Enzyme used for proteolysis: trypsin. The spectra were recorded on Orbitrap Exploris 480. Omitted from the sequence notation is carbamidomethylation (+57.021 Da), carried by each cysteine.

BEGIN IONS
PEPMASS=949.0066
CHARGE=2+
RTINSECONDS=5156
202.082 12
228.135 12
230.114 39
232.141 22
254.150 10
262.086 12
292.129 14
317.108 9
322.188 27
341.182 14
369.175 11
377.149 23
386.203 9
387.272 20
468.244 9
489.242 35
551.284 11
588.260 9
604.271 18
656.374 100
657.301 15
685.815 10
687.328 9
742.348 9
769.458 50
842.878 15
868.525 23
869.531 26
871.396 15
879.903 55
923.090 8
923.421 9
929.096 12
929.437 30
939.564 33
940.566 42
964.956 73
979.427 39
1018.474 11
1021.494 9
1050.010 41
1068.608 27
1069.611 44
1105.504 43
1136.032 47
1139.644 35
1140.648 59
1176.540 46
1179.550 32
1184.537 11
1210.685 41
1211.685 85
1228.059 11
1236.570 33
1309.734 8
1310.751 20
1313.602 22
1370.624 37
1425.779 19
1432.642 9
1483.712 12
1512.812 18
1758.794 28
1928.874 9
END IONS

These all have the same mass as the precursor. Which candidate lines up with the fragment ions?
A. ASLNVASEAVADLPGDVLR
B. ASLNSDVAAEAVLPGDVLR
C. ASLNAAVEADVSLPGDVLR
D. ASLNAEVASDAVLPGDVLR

ASLNSDVAAEAVLPGDVLR, candidate B.

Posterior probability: 99%
Annotation: [(254.15, "b3-H2O"), (317.11, "internal NSD"), (369.18, "b4-NH3"), (386.20, "b4"), (387.27, "y3"), (588.26, "b6"), (656.37, "y6"), (687.33, "b7"), (769.46, "y7"), (868.53, "y8"), (869.53, "y8+i"), (939.56, "y9"), (1068.61, "y10"), (1139.64, "y11"), (1210.69, "y12")]